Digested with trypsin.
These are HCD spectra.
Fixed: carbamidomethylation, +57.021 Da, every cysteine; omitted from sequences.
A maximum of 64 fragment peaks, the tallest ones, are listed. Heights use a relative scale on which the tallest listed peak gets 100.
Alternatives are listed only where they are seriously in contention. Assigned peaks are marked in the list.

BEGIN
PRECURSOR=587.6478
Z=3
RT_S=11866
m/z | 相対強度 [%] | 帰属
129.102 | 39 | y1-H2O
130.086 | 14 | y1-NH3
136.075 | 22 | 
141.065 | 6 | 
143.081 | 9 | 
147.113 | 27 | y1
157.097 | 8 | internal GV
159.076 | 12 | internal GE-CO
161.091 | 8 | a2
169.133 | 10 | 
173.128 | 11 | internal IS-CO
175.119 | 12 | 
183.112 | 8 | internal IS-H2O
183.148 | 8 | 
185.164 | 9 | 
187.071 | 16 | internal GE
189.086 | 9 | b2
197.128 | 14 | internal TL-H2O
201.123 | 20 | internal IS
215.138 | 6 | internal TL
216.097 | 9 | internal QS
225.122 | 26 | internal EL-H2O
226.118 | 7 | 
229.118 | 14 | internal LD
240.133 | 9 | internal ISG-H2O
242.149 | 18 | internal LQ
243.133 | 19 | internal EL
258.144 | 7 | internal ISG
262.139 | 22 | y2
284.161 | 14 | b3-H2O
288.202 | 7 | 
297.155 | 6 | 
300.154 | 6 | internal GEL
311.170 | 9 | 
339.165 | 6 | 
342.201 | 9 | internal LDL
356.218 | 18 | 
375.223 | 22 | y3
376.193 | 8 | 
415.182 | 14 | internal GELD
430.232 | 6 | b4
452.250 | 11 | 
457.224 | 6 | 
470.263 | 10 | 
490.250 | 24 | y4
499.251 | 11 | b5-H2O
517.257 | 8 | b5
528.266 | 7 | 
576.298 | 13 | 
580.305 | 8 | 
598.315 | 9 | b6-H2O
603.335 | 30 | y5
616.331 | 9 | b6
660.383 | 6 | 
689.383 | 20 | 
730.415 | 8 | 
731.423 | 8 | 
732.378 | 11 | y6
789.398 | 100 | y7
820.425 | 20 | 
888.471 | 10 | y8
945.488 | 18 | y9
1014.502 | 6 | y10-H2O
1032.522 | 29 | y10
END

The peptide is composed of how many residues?
The peptide has 17 residues.

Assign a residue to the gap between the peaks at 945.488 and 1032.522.
The difference is 87.034, which corresponds to serine (S), residue mass 87.032.

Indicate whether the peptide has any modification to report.
No, none to report.

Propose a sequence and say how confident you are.
STLQSVISGVGELDLDK
Est. probability: 99%

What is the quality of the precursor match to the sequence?
The theoretical m/z is 587.6474, which gives an error of +0.7 ppm.